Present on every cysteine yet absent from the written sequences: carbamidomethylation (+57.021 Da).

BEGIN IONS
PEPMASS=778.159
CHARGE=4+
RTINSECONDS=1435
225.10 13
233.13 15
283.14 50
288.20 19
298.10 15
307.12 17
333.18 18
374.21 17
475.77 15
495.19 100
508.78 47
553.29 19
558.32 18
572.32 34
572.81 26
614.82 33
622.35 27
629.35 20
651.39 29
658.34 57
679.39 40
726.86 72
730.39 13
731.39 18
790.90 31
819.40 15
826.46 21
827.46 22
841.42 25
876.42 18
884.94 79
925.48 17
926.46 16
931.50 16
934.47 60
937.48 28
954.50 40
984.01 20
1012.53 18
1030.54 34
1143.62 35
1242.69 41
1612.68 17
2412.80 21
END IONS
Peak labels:
- 508.78: y8^2
- 614.82: y10^2
- 658.34: y11^2
- 726.86: y12^2
- 790.90: y13^2
- 841.42: y14^2
- 884.94: y15^2
- 934.47: y16^2
- 984.01: y17^2
- 1030.54: b9
- 1143.62: b10
- 572.32: b10^2
- 1242.69: b11
- 876.42: y15-NH3^2
- 283.14: b3-H2O
- 1012.53: b9-H2O
- 225.10: int(HS)
- 629.35: int(PFRID)
- 730.39: int(PFRIDT)
Putative peptide: N(+0.98)GKPFRIDTIVVSTQHSPDVTNREIER - 0.85
PTMs: deamidation on N1
Formula: C133H217N41O45
Calculated monoisotopic mass: 3108.5952 Da
Intensity explained: 54%
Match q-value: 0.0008
Observed mass: 3108.607 Da
Order taken from the database: N1-T9, P18-D19, V20-R27

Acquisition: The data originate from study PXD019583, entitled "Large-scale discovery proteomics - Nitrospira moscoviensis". Sample organism: Nitrospira moscoviensis. Recorded for this sample: strain: M-1; genome: NZ_CP011801.1; material: cells; medium: NOB mineral salts medium with nitrite; setting: membrane bioreactor, steady state; extract: membrane protein fraction (DDM solubilised). Digestion protease: trypsin. Mass spectrometer used: Q Exactive.